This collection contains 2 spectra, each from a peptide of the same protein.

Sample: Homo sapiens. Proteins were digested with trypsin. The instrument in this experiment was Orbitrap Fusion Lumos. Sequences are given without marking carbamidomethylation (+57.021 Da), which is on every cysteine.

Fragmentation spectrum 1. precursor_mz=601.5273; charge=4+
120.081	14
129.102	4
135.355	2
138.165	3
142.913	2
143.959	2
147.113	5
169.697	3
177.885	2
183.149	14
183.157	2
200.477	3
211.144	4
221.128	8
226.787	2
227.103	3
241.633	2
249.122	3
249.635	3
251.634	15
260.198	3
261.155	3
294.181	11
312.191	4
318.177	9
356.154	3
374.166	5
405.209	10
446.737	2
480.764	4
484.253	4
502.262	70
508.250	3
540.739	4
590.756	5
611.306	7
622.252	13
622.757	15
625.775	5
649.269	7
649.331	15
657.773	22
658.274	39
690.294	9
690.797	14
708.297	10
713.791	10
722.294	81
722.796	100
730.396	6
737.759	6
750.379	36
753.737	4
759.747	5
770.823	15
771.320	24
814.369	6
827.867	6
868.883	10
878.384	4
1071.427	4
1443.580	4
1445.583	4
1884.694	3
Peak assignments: 147.113 [y1], 261.155 [y3], 318.177 [y4], 405.209 [y5], 502.262 [y6], 251.634 [y6++], 649.331 [y7], 750.379 [y8], 480.764 [y10++], 622.252 [b11++], 657.773 [b12++], 1443.580 [b13], 722.294 [b13++], 770.823 [b14++], 129.102 [y1-H2O], 484.253 [y6-H2O], 868.883 [b16-H2O++], 183.149 [internal PI-CO], 211.144 [internal PI], 221.128 [internal TF-CO], 227.103 [internal EP], 249.122 [internal TF], 294.181 [internal PIT-H2O], 312.191 [internal PIT], 356.154 [internal PSGGG], 120.081 [imm F], 622.757 [b11++ isotope], 722.796 [b13++ isotope], 771.320 [b14++ isotope]
Candidates:
1. M[+15.9949]TDHEGARAEEAEPITFPSGGGK: 0.98

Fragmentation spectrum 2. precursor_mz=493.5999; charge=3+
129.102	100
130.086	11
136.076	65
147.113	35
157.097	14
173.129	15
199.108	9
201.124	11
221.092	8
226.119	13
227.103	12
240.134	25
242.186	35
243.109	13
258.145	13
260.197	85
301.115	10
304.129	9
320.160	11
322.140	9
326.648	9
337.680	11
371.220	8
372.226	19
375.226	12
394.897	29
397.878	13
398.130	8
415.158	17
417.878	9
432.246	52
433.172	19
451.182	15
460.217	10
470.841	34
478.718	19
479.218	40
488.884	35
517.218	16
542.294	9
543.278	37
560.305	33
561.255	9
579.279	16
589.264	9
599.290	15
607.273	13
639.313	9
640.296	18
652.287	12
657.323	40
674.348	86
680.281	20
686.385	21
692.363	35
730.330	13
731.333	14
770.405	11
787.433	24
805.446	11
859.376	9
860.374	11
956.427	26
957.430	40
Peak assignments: 147.113 [y1], 260.197 [y2], 375.226 [y3], 432.246 [y4], 560.305 [y5], 674.348 [y6], 337.680 [y6++], 787.433 [y7], 242.186 [b2], 692.363 [b6], 805.446 [b7], 129.102 [y1-H2O], 130.086 [y1-NH3], 542.294 [y5-H2O], 543.278 [y5-NH3], 657.323 [y6-NH3], 770.405 [y7-NH3], 221.092 [internal YG], 243.109 [internal NQ], 301.115 [internal QGD], 304.129 [internal YGT-H2O], 322.140 [internal YGT], 415.158 [internal NQGD], 451.182 [internal YGTE], 136.076 [imm Y]
Candidates:
1. LKYGTELNQGDLK: 0.99

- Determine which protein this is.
  Striatin-3 (STRN3, Q13033).

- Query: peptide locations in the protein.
  LKYGTELNQGDLK (135-147), MTDHEGARAEEAEPITFPSGGGK (403-425).

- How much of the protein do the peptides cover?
  36 out of 797 residues (5%).